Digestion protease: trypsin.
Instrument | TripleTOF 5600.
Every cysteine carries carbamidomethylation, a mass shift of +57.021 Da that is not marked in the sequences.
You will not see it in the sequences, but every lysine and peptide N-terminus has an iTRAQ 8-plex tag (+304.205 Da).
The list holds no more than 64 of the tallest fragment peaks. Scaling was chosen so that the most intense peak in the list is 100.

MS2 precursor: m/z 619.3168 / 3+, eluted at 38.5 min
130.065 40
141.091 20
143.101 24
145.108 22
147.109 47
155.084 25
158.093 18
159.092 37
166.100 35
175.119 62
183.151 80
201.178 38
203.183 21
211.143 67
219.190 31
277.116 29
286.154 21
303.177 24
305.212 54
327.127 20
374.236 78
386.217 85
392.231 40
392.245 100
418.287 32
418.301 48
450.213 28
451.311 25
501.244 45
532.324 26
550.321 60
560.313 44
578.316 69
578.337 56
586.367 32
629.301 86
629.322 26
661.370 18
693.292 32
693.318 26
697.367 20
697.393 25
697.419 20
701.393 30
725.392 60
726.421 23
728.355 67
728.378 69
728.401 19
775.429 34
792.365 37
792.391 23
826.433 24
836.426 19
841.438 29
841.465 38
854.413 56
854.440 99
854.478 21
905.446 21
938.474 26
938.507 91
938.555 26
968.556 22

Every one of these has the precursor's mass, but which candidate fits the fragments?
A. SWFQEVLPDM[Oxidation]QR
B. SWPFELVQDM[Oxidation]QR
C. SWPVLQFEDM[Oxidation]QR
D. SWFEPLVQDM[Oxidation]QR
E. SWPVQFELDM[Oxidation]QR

D - SWFEPLVQDM[Oxidation]QR. Matching the b and y ions to the spectrum gives 6 for A, 8 for B, 5 for C, 10 for D and 5 for E.

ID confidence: very high, 99%
Peaks accounted for:
158.09 → y1-17
159.09 → immonium W
175.12 → y1
286.15 → y2-17
303.18 → y2
305.21 → whole tag
386.22 → y3-64
392.25 → b1
450.21 → y3
501.24 → y4-64
550.32 → a2
560.31 → b2-18
578.32 → b2
629.30 → y5-64
693.29 → y5
697.39 → a3
725.39 → b3
792.37 → y6
836.43 → b4-18
854.44 → b4
905.45 → y7
938.51 → y8-64